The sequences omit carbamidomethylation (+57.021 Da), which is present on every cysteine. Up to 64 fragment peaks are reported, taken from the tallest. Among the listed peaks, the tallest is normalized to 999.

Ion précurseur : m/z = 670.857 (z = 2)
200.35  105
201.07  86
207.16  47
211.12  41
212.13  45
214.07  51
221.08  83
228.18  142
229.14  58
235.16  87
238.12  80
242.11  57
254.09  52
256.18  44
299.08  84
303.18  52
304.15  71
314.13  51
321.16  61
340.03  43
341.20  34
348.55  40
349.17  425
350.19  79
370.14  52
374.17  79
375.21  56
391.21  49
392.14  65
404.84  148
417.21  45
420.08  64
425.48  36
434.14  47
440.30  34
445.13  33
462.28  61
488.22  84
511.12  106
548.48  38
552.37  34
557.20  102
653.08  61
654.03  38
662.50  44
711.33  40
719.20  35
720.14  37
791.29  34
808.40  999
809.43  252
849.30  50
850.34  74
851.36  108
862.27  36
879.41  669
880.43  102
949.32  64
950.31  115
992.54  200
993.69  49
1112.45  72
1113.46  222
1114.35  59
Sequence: YGQIAPSLHAQR (0.99)
Mods: none | Formula: C59H93N19O17 | Theoretical neutral mass: 1339.6997 Da | Intensity explained: 55% | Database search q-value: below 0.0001 | Protein match: Polyketide synthase PksM (pksM, P40872) | Species: Bacillus subtilis | Precursor neutral mass: 1339.699 Da | Stretches of unproven order: Y1-G2, S7-L8, Q11-R12
What each peak is: 221.08 is b2 | 303.18 is y2 | 321.16 is a3 | 349.17 is b3 | 350.19 is b3 iso1 | 374.17 is y3 | 404.84 is y7^2+ | 434.14 is a4 | 440.30 is y8^2+ | 445.13 is b4-NH3 | 462.28 is b4 | 511.12 is y4 | 711.33 is y6 | 791.29 is y7-NH3 | 808.40 is y7 | 809.43 is y7 iso1 | 879.41 is y8 | 880.43 is y8 iso1 | 992.54 is y9 | 993.69 is y9 iso1

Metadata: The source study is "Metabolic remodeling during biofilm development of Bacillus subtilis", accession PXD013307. Species sampled: Bacillus subtilis subsp. subtilis NCIB 3610 = ATCC 6051 = DSM 10. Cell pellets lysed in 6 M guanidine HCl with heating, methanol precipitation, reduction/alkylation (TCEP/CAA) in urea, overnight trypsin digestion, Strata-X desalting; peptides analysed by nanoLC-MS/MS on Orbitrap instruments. Experimental condition: strain: NCIB 3610; material: pellicle biofilm cells; time: 28 h. The digest was prepared with trypsin. Tandem mass spectra were obtained by HCD. The fragment scans are low resolution (about ±0.5 m/z).